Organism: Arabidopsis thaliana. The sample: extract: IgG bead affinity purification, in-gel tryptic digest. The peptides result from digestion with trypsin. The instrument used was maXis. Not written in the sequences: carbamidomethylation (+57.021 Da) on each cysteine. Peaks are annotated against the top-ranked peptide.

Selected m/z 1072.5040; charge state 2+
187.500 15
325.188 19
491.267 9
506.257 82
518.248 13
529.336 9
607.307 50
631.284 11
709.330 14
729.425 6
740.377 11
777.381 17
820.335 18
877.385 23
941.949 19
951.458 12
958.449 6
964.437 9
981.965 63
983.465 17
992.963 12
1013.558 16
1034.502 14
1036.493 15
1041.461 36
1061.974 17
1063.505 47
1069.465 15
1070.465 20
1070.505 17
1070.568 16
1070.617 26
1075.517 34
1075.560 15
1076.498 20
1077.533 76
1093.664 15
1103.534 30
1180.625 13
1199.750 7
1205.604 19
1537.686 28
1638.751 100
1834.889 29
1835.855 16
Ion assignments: y4 at 506.257 | y5 at 607.307 | y9 at 1041.461 | b7 at 877.385 | b9 at 1103.534 | b13 at 1537.686 | b14 at 1638.751 | b16 at 1834.889 | b17 2+ at 981.965 | a9 at 1075.560 | p-H2O 2+ at 1063.505 | int(PVQ) at 325.188
Suggested sequence: YSQHFVDLLTM[Oxidation]GETPVQY
Confidence: likely
Competing matches: none in contention
Precursor neutral mass: 2142.993 Da